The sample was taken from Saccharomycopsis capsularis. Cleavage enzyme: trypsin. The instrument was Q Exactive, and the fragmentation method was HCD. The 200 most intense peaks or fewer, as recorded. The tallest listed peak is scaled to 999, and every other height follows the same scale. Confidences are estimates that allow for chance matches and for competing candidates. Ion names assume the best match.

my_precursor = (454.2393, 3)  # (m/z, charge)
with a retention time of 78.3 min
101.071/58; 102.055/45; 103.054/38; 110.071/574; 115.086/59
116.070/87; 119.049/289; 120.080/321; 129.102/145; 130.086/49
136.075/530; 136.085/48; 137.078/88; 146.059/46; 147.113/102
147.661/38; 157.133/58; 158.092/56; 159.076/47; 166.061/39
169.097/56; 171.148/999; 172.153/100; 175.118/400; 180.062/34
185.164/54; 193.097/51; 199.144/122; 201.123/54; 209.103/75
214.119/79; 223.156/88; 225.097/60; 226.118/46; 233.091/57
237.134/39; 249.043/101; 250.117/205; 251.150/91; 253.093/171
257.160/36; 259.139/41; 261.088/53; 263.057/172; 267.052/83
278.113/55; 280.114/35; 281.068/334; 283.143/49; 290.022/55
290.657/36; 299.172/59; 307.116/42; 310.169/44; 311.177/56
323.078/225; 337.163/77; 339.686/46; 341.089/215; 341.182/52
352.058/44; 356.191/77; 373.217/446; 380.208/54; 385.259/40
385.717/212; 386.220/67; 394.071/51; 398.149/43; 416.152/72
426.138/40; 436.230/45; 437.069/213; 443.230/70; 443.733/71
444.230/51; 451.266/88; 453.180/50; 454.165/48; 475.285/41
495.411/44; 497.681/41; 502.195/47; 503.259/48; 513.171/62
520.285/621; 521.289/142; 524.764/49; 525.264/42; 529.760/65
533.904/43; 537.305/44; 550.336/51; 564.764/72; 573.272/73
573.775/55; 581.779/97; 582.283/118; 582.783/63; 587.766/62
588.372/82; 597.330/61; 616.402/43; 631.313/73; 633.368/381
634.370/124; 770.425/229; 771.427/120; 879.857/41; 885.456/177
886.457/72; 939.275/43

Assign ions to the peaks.
110.071: imm. H
120.080: imm. F
136.075: imm. Y
137.078: imm. Y isotope
158.092: y1-17
171.148: a2
172.153: a2 isotope
175.118: y1
199.144: b2
214.119: int(VN)
223.156: int(HL-28)
225.097: int(N[+0.9840]H-28)
250.117: int(NY-28)
251.150: int(HL)
253.093: int(N[+0.9840]H)
259.139: y2-17
278.113: int(NY)
356.191: y3-17
373.217: y3
385.717: y6(2+)
386.220: y6(2+) isotope
416.152: int(YN[+0.9840]H)
443.230: y7(2+)
443.733: y7(2+) isotope
503.259: y4-17
520.285: y4
521.289: y4 isotope
524.764: y8(2+)
525.264: y8(2+) isotope
581.779: y9(2+)
582.283: y9(2+) isotope
582.783: y9(2+) 2nd isotope
631.313: y10(2+)
633.368: y5
634.370: y5 isotope
770.425: y6
771.427: y6 isotope
885.456: y7
886.457: y7 isotope

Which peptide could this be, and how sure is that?
VVNYN[+0.9840]HLFPTR
ID confidence: almost certain
Close rivals: none

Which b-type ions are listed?
b2.

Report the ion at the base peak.
The ion a2 gives the peak at m/z 171.148; it corresponds to the first 2 residues (VV), charge 1+, minus CO.